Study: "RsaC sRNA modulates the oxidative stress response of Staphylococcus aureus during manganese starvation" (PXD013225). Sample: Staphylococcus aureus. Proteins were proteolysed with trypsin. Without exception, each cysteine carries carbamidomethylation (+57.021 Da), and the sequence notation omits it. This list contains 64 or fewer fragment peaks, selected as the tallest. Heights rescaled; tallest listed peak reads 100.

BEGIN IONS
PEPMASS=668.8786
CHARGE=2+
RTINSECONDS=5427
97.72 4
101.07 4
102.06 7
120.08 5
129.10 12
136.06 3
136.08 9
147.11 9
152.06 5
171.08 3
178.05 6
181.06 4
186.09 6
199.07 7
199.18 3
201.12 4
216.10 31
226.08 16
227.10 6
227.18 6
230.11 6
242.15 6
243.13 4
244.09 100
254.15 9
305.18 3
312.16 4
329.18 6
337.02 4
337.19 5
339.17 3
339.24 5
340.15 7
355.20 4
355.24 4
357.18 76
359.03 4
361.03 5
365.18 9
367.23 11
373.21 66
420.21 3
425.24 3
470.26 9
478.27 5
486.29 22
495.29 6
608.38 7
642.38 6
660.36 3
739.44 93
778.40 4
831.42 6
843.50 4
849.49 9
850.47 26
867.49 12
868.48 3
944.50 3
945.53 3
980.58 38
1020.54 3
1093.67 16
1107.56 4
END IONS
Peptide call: NEIIQPGVLPEK (0.99)
Molecular formula: C60H101N15O19; Calculated monoisotopic mass: 1335.7398 Da; Explained intensity: 81%; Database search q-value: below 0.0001; From protein: Serine--tRNA ligase (serS, P61083); Protein positions: 242-253; Organism: Staphylococcus aureus; Observed mass: 1335.743 Da; Order not fixed by the main ion series: N1-E2, G7-V8, P10-E11
Marked peaks: Q immonium = 101.07 | E immonium = 102.06 | y1-H2O = 129.10 | y1 = 147.11 | int II-CO = 199.18 | a2 = 216.10 | b2-H2O = 226.08 | int PE = 227.10 | int II = 227.18 | int IQ = 242.15 | int EI = 243.13 | b2 = 244.09 | int PGV = 254.15 | a3 = 329.18 | b3-H2O = 339.17 | b3-NH3 = 340.15 | y3-H2O = 355.20 | int IIQ = 355.24 | b3 = 357.18 | int PGVL = 367.23 | y3 = 373.21 | y8-H2O(2+) = 425.24 | b4 = 470.26 | y4 = 486.29 | y6 = 642.38 | precursor-NH3(2+) = 660.36 | y7 = 739.44 | y8-H2O = 849.49 | y8-NH3 = 850.47 | y8 = 867.49 | y9 = 980.58 | y10 = 1093.67